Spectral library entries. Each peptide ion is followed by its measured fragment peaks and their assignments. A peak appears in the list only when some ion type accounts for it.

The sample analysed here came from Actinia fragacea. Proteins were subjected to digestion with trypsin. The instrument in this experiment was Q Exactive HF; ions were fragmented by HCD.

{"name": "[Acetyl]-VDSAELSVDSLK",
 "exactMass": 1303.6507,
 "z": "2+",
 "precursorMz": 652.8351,
 "data": [[114.092, 647, "a1"], [129.103, 411, "y1-H2O"], [142.086, 706, "b1"], [147.113, 336, "y1"], [173.129, 138, "int LS-CO"], [201.087, 187, "int AE"], [201.123, 231, "int LS"], [257.113, 605, "b2"], [316.151, 163, "a3"], [326.135, 805, "b3-H2O"], [344.145, 291, "b3"], [347.229, 433, "y3"], [397.171, 622, "b4-H2O"], [403.146, 192, "int DSAE"], [415.184, 354, "b4"], [462.256, 249, "y4"], [544.226, 234, "b5"], [561.327, 295, "y5"], [648.355, 999, "y6"], [761.440, 865, "y7"], [872.471, 209, "y8-H2O"], [890.481, 911, "y8"], [961.516, 492, "y9"], [1048.547, 231, "y10"], [1163.578, 434, "y11"]]}
Match probability: 99%

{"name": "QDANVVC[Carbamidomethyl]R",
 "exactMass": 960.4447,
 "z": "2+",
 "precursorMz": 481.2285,
 "data": [[101.071, 337, "a1"], [175.118, 674, "y1"], [186.086, 201, "int AN"], [226.081, 315, "b2-H2O"], [227.065, 194, "b2-NH3"], [244.092, 370, "b2"], [298.102, 145, "b3-NH3"], [318.121, 200, "y2-NH3"], [335.147, 727, "y2"], [412.143, 215, "b4-NH3"], [434.215, 999, "y3"], [472.222, 921, "precursor-H2O^2"], [511.212, 160, "b5-NH3"], [533.283, 571, "y4"], [630.300, 236, "y5-NH3"], [647.325, 464, "y5"], [718.362, 799, "y6"], [833.387, 402, "y7"]]}
Match probability: 99%

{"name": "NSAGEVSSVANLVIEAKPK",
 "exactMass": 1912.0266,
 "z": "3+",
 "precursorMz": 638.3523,
 "data": [[102.056, 258, "imm E"], [129.103, 814, "y1-H2O"], [130.087, 250, "y1-NH3"], [147.113, 431, "y1"], [174.088, 549, "a2"], [185.056, 211, "b2-NH3"], [202.083, 999, "b2"], [244.166, 726, "y2"], [258.109, 277, "int AGE"], [273.120, 283, "b3"], [572.342, 340, "y5"], [678.400, 273, "y13^2"], [685.424, 665, "y6"], [784.494, 459, "y7"], [1011.618, 339, "y9"], [1082.654, 560, "y10"], [1355.789, 299, "y13"]]}
Match probability: 99%

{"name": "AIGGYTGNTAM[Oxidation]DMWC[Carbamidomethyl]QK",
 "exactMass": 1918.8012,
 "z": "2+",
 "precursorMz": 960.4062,
 "data": [[129.102, 235, "y1-H2O"], [130.086, 190, "y1-NH3"], [136.076, 536, "imm Y"], [147.113, 242, "y1"], [157.134, 873, "a2"], [185.128, 404, "b2"], [258.146, 232, "y2-NH3"], [265.117, 200, "int YT"], [275.173, 266, "y2"], [278.113, 201, "int GGY"], [299.172, 287, "b4"], [435.203, 999, "y3"], [621.282, 638, "y4"], [752.320, 373, "y5"], [867.346, 464, "y6"], [1014.381, 499, "y7"], [1021.418, 317, "y8-CH4SO"], [1085.423, 517, "y8"], [1122.465, 371, "y9-CH4SO"], [1186.462, 311, "y9"], [1293.529, 457, "y11-CH4SO"], [1357.533, 584, "y11"], [1394.578, 512, "y12-CH4SO"], [1458.581, 588, "y12"]]}
Match probability: 98%